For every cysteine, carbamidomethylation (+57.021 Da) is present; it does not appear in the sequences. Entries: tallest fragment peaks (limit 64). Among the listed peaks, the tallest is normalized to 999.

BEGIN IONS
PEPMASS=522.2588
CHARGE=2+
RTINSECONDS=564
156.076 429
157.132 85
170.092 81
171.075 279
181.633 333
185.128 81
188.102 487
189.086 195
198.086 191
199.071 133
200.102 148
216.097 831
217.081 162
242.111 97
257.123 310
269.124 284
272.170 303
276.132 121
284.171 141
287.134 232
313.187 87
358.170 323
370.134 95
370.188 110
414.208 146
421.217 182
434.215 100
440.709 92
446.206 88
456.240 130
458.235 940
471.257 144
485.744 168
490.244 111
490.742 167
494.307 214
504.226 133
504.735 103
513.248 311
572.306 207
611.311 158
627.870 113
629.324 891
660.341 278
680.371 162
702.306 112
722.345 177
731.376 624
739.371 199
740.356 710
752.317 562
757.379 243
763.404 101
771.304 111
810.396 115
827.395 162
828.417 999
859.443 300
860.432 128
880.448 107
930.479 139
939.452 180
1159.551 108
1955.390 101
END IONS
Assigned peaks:
156.076 → y1
257.123 → y2
358.170 → y3
471.257 → y4
572.306 → y5
629.324 → y6
757.379 → y7
828.417 → y8
216.097 → b2
287.134 → b3
611.311 → y6-H2O
739.371 → y7-H2O
740.356 → y7-NH3
370.188 → y7-H2O(2+)
198.086 → b2-H2O
199.071 → b2-NH3
269.124 → b3-H2O
188.102 → a2
513.248 → precursor-H2O(2+)
200.102 → int AQ
Leading candidate: NTAQGTLTTH (99%)
Modified residues: none | Monoisotopic mass: 1042.5043 Da | Error: -1.2 ppm | Explained intensity: 47% | Bonds covered: 8 of 9 | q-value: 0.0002 | Protein match: Probable ferric reductase transmembrane component 8 (FRE8, Q12209) | Location: 560-569 | Precursor neutral mass: 1042.503 Da | Specificity: one end was not made by the enzyme | Order taken from the database: N1-T2

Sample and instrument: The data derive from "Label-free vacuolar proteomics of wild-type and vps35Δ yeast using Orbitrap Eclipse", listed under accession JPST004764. Sample origin: Saccharomyces cerevisiae. The study asks which proteins, especially retromer cargoes, accumulate in the vacuole when the retromer subunit Vps35 is missing. Vacuoles were isolated from wild-type and vps35 deletion budding yeast grown to stationary phase and compared by label-free proteomics. Conditions of this sample: strain: BY4741; material: isolated vacuoles; genotype: vps35 deletion; time: stationary phase. The protease here was trypsin. The measurements used Orbitrap Eclipse as the mass spectrometer and HCD for fragmentation.